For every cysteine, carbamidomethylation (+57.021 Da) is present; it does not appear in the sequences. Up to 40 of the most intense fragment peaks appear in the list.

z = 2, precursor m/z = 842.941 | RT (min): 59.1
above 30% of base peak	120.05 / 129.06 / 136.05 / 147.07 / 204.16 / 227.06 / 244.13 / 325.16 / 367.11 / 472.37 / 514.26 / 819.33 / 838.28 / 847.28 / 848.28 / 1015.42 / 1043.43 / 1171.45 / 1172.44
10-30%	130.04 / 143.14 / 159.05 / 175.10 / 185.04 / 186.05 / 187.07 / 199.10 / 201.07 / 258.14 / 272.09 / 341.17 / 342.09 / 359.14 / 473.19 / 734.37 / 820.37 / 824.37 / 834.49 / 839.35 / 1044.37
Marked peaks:
  147.07 y1 +K
  204.16 y2 +G
  367.11 y3 +Y
  514.26 y4 +F
  838.28 y7 +PVQ
  244.13 b2 +SR
  341.17 b3 +P
  734.37 b6 +EYT
  847.28 b7 +I
  1043.43 b9 +PV
  1171.45 b10 +Q
  129.06 y1-H2O
  186.05 y2-H2O
  187.07 y2-NH3
  227.06 b2-NH3
  120.05 F immonium
  136.05 Y immonium
  839.35 y7+i
  848.28 b7+i
  1044.37 b9+i
  1172.44 b10+i
Best hit: SRPEYTIPVQFYGK - 0.99
Mods: none; Calculated mass: 1683.8621 Da; Cleavages seen: 9 of 13; Protein's organism: Exaiptasia diaphana; Stretches of unproven order: S1-R2, E4-T6, P8-V9

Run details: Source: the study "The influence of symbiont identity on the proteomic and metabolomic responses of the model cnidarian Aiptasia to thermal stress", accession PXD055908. Source species: Exaiptasia diaphana. Sample conditions: material: host tissue fraction (symbionts removed). Protease for the digest: trypsin. Spectra were recorded on Orbitrap Fusion Lumos using HCD fragmentation. MS2 resolution: low (0.5 m/z tolerance).